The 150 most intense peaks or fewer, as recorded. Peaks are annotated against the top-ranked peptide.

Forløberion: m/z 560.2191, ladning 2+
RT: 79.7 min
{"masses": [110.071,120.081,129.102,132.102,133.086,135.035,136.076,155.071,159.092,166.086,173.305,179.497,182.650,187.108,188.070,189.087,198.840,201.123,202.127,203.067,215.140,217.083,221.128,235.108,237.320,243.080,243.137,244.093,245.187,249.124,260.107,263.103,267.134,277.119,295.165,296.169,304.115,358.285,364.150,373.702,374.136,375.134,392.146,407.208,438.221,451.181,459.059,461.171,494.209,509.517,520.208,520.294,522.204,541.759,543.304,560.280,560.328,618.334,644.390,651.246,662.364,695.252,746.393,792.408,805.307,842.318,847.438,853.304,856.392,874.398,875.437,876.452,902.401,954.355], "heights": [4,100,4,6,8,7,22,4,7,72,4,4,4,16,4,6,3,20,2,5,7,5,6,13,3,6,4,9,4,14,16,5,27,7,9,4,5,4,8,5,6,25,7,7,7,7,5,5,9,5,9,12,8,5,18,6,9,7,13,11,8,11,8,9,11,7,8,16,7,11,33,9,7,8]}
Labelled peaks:
| m/z | ion |
|---|---|
| 166.086 | y1 +F |
| 267.134 | y2 +T |
| 260.107 | b2 +MQ |
| 375.134 | b3 +D |
| 522.204 | b4 +F |
| 651.246 | b5 +E |
| 853.304 | b7 +SD |
| 954.355 | b8 +T |
| 249.124 | y2-H2O |
| 364.150 | y3-H2O |
| 451.181 | y4-H2O |
| 842.318 | y7-H2O |
| 243.080 | b2-NH3 |
| 494.209 | a4 |
| 189.087 | int(ES-CO) |
| 203.067 | int(SD) |
| 217.083 | int(ES) |
| 235.108 | int(DF-CO) |
| 244.093 | int(QD) |
| 263.103 | int(DF) |
| 277.119 | int(FE) |
| 304.115 | int(SDT) |
| 374.136 | int(DFE-H2O) |
| 392.146 | int(DFE) |
| 520.208 | int(QDFE) |
| 120.081 | imm(F) |
Candidate: MQDFESDTF [secure]
PTMs: none; Intensity explained: 52%; Measured neutral mass: 1118.424 Da; Residues whose order the peaks leave open: M1-Q2, S6-D7

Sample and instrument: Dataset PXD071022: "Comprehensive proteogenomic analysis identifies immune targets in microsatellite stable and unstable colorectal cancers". Sampled organism(s): Homo sapiens. Experimental condition: material: primary tumor tissue (colon); clinical group: colorectal adenocarcinoma; extract: HLA class I peptides (W6/32 immunoprecipitation). The samples were not digested with a protease. These spectra were measured on Orbitrap Ascend.